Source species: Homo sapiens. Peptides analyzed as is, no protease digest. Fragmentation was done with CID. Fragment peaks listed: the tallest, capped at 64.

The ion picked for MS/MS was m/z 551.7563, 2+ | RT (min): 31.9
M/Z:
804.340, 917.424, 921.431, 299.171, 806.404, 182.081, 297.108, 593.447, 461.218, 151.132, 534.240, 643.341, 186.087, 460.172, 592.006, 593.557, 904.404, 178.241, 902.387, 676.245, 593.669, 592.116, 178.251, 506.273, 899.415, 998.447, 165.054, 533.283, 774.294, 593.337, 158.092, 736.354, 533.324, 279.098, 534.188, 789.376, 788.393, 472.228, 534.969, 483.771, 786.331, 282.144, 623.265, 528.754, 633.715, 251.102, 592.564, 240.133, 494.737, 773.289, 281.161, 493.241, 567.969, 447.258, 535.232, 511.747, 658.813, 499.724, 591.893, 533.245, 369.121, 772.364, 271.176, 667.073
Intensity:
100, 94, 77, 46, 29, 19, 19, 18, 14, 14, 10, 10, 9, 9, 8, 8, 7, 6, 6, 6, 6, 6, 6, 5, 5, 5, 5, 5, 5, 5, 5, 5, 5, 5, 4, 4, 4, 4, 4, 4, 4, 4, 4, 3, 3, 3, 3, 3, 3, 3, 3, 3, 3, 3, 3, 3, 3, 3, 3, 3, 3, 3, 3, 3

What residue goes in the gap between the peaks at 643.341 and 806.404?
Observed difference: 163.063. Matching residue: tyrosine (Y). Residue mass: 163.063.

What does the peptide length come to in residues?
9 residues long.

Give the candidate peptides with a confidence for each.
NAIKESYDY (confidence 0.99)

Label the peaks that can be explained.
158.09  a2
182.08  y1
186.09  b2
251.10  int(SY)
271.18  a3
279.10  y2-18
281.16  b3-18
282.14  b3-17
297.11  y2
299.17  b3
460.17  y3
461.22  b8^2
494.74  y8^2
643.34  b6
676.25  y5
786.33  y6-18
788.39  b7-18
789.38  b7-17
804.34  y6
806.40  b7
899.42  y7-18
904.40  b8-17
917.42  y7
921.43  b8

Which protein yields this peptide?
Polycomb protein EED (EED, O75530), residues 272 to 280.